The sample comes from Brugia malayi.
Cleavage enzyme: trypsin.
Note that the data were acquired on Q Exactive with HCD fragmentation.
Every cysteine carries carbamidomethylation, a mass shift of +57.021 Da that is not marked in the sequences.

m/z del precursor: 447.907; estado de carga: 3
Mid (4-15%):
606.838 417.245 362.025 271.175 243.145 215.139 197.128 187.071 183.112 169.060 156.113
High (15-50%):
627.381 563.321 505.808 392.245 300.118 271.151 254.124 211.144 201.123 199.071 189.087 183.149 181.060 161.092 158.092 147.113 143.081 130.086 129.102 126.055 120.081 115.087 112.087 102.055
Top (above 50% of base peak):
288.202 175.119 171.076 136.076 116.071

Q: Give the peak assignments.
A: 175.119 -> y(1) | 288.202 -> y(2) | 417.245 -> y(3) | 627.381 -> y(5) | 392.245 -> y(6)²⁺ | 505.808 -> y(8)²⁺ | 563.321 -> y(9)²⁺ | 606.838 -> y(10)²⁺ | 158.092 -> y(1)-NH3 | 271.175 -> y(2)-NH3 | 199.071 -> b(2)-H2O | 102.055 -> a(1) | 189.087 -> a(2) | 112.087 -> Imm-R-NH3

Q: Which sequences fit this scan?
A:
1) ESDLNRPIELR 99%

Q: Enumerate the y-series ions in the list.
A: y1, y2, y3, y5, y6, y8, y9 and y10.

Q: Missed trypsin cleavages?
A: No.

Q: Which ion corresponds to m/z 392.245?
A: The ion at m/z 392.245 is y(6)²⁺, corresponding to the last 6 residues (RPIELR), charge 2+.

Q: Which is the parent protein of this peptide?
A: Bm3607, isoform b (bma-hrpk-1.2, A0A0K0JB12), residues 113 to 123.